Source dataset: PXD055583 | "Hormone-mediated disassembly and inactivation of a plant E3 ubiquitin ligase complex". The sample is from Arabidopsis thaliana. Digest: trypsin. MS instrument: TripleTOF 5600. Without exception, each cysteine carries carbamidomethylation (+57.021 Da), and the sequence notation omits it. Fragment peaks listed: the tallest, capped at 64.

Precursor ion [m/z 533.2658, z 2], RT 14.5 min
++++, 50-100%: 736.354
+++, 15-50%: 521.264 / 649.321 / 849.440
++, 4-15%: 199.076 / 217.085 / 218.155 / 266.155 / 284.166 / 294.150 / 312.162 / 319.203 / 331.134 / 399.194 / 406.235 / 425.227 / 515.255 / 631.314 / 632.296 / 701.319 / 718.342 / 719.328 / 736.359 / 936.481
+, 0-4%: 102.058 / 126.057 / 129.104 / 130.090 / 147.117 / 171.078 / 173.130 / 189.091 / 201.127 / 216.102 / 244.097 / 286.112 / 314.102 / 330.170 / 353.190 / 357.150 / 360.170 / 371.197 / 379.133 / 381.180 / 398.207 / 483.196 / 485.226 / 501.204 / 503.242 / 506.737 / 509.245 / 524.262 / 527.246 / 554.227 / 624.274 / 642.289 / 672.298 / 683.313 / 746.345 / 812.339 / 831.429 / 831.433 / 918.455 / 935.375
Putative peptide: ESLSQDSTAK
Estimated probability: 0.99
Other contenders: nothing close
Calculated mass: 1064.4986 Da
Precursor error: +17.3 ppm
Bond coverage: 9 of 9
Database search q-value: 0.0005
Residues whose order the peaks leave open: none
Peak annotations:
147.117: y1
218.155: y2
319.203: y3
406.235: y4
521.264: y5
649.321: y6
736.354: y7
849.440: y8
425.227: y8(2+)
936.481: y9
217.085: b2
330.170: b3
129.104: y1-H2O
130.090: y1-NH3
201.127: y2-NH3
503.242: y5-H2O
631.314: y6-H2O
632.296: y6-NH3
718.342: y7-H2O
719.328: y7-NH3
360.170: y7-NH3(2+)
831.429: y8-H2O
918.455: y9-H2O
199.076: b2-H2O
312.162: b3-H2O
399.194: b4-H2O
527.246: b5-H2O
642.289: b6-H2O
102.058: a1
189.091: a2
524.262: prec-H2O(2+)
216.102: int SQ
244.097: int QD